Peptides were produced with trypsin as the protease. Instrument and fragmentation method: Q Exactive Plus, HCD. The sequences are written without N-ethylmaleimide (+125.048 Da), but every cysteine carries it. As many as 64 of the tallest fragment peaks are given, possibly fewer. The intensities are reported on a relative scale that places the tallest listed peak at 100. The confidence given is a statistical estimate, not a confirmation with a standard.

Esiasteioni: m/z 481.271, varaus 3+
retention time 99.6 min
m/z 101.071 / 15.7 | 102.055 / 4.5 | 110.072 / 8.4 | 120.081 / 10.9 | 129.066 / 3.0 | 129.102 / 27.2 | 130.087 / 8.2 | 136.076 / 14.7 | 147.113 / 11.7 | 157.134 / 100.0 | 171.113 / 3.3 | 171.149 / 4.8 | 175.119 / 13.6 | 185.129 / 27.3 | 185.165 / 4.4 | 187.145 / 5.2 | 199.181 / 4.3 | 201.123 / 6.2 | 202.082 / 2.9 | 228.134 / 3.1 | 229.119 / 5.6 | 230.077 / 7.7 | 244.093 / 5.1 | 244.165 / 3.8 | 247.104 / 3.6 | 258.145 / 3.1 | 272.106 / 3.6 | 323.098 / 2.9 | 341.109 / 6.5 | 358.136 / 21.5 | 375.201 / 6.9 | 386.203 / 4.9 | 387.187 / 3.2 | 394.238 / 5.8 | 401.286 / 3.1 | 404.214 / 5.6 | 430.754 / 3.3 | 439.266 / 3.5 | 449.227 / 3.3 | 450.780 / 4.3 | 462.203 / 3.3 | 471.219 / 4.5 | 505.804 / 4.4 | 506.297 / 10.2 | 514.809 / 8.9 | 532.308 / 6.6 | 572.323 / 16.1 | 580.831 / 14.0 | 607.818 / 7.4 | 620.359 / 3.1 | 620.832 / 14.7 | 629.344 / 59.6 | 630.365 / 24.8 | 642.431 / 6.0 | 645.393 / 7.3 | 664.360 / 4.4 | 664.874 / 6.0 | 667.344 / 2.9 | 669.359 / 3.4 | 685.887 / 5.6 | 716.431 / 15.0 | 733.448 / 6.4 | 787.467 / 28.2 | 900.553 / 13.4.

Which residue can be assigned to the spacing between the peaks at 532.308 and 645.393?
The difference is 113.085, which corresponds to leucine or isoleucine (L/I), residue mass 113.084.

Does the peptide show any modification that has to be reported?
No reportable modification.

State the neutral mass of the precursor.
1440.791 Da, i.e. (m/z − 1.00728) × 3.

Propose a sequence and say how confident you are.
ALNDQLAALKQEK, probability 0.99

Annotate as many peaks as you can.
101.071 [imm Q] | 102.055 [imm E] | 129.102 [y1-H2O+] | 130.087 [y1-NH3+] | 147.113 [y1+] | 157.134 [a2+] | 185.129 [b2+] | 202.082 [internal ND-CO] | 228.134 [internal LN] | 230.077 [internal ND] | 244.093 [internal DQ] | 258.145 [y2-H2O+] | 358.136 [internal NDQ] | 386.203 [y3-H2O+] | 387.187 [y3-NH3+] | 394.238 [y7++] | 404.214 [y3+] | 450.780 [y8++] | 471.219 [internal LNDQ] | 505.804 [y9-H2O++] | 506.297 [y9-NH3++] | 514.809 [y9++] | 532.308 [y4+] | 572.323 [y10++] | 620.832 [y11-NH3++] | 629.344 [y11++] | 645.393 [y5+] | 685.887 [y12++] | 716.431 [y6+] | 787.467 [y7+] | 900.553 [y8+]

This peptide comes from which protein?
Serine/threonine-protein kinase Genghis Khan (gek, Q9W1B0), residues 480 to 492.

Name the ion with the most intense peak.
m/z 157.134 is due to a2+, that is, the first 2 residues (AL), charge 1+, minus CO.

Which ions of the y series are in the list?
y1, y3, y4, y5, y6, y7, y8, y9, y10, y11 and y12.

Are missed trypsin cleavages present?
Number missed: 1, directly after K10.